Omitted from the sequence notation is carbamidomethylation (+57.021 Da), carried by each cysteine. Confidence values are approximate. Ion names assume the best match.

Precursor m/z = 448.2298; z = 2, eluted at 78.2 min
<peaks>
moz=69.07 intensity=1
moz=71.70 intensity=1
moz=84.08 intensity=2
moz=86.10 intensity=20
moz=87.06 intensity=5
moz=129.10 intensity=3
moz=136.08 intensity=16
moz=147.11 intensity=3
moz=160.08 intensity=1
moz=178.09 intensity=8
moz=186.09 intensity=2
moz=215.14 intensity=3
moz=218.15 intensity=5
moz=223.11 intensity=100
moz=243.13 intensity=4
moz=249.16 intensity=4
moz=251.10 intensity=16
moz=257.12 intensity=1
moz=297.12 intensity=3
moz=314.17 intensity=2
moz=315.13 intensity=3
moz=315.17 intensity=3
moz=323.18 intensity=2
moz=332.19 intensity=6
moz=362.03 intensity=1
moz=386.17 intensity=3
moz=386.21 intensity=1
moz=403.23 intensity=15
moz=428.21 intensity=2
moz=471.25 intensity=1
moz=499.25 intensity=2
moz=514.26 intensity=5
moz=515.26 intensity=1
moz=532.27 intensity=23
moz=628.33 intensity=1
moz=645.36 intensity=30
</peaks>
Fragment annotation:
* 84.08 = imm(K-NH3)
* 86.10 = imm(L/I)
* 87.06 = imm(N)
* 129.10 = y(1)-H2O
* 136.08 = imm(Y)
* 147.11 = y(1)
* 186.09 = internal AN
* 215.14 = internal IE-CO
* 218.15 = y(2)
* 223.11 = a(2)
* 243.13 = internal IE
* 251.10 = b(2)
* 257.12 = internal ANA
* 297.12 = internal EAN-H2O
* 314.17 = internal IEA
* 315.13 = internal EAN
* 315.17 = y(3)-NH3
* 323.18 = y(6)^2+
* 332.19 = y(3)
* 386.17 = internal EANA
* 386.21 = y(4)-NH3
* 403.23 = y(4)
* 428.21 = internal IEAN
* 514.26 = y(5)-H2O
* 532.27 = y(5)
* 628.33 = y(6)-NH3
* 645.36 = y(6)
Peptide call: SYIEANAK, very strong, 99%
Modifications: none; Intensity explained: 93%; Bonds covered: 6 of 7; Species: Segatella baroniae; Neutral mass: 894.445 Da

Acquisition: Organism(s): Segatella baroniae B14. Conditions of this sample: strain: B14; material: cells; medium: M2-B. Protein cleavage by trypsin. Spectra from Q Exactive HF, fragmentation method HCD.